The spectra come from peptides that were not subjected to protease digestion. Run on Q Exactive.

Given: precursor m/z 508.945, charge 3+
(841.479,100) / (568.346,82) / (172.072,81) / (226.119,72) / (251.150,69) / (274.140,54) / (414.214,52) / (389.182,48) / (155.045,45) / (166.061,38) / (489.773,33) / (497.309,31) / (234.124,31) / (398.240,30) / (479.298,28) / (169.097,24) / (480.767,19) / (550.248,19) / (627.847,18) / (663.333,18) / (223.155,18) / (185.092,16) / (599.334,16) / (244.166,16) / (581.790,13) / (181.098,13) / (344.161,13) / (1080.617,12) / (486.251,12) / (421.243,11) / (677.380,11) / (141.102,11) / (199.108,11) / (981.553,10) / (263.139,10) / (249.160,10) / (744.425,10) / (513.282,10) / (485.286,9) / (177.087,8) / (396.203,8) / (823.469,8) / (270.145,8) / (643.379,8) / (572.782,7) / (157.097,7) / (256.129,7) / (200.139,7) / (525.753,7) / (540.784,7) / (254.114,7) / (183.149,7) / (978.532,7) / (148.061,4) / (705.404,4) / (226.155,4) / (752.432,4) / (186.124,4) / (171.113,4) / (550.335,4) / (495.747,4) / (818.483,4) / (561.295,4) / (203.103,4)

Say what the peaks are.
y2 +SA	177.087
y3 +P	274.140
y7	643.379
y8 +T	744.425
y9 +P	841.479
y9^2+	421.243
y10 +H	978.532
y10^2+	489.773
y12^2+ +YI	627.847
y13^2+ +V	677.380
b2 +GN	172.072
y3-18	256.129
y9-18	823.469
y10-18^2+	480.767
b2-17	155.045
b3-17	254.114
int(PTA)	270.145
int(PTAK)	398.240
int(YIH)	414.214
int(PTAKV)	497.309
int(VYIH)	513.282
int(PTAKVA)	568.346

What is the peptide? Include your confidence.
GNVYIHPTAKVAPSA
ID confidence: 0.99

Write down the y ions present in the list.
y2, y3, y7, y8, y9, y10, y12 and y13.